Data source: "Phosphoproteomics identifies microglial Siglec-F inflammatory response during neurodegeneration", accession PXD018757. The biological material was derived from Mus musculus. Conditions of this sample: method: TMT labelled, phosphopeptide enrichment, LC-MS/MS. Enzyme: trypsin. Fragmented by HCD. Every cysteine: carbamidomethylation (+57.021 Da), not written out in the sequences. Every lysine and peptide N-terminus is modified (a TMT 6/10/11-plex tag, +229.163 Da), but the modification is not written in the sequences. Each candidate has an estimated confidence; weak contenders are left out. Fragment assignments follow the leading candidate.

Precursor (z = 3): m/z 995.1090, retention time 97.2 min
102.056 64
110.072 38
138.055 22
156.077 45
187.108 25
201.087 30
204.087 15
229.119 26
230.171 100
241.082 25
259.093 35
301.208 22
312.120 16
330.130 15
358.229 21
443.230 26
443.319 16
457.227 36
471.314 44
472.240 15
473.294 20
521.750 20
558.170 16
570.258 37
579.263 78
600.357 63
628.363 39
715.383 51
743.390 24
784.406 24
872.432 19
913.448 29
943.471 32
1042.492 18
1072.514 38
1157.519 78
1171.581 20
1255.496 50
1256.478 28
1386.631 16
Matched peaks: 156.077 [y1] | 628.363 [y3] | 743.390 [y4] | 872.432 [y5] | 943.471 [y6] | 472.240 [y6++] | 1072.514 [y7] | 1171.581 [y8] | 301.208 [b1] | 358.229 [b2] | 471.314 [b3] | 600.357 [b4] | 715.383 [b5] | 1255.496 [b9] | 784.406 [b6-H3PO4] | 913.448 [b7-H3PO4] | 1042.492 [b8-H3PO4] | 1157.519 [b9-H3PO4] | 443.319 [a3] | 201.087 [EA internal] | 229.119 [VE internal] | 241.082 [EE-H2O internal] | 259.093 [EE internal] | 312.120 [EEA-H2O internal] | 330.130 [EEA internal] | 473.294 [DK internal] | 102.056 [imm(E)] | 110.072 [imm(H)] | 230.171 [cleaved tag]
Candidate sequences:
* AGLEDS[+79.9663]EEDVEEAEVEAEDKDH, probability 0.99
Modifications: phosphorylation on S6 | Formula: C114[13C]8H190N27[15N]2O55P | Monoisotopic mass: 2982.2909 Da | Bonds covered: 13 of 21 | Protein match: Tubulin beta-1 chain (Tubb1, A2AQ07) | Organism: Mus musculus | Measured neutral mass: 2982.305 Da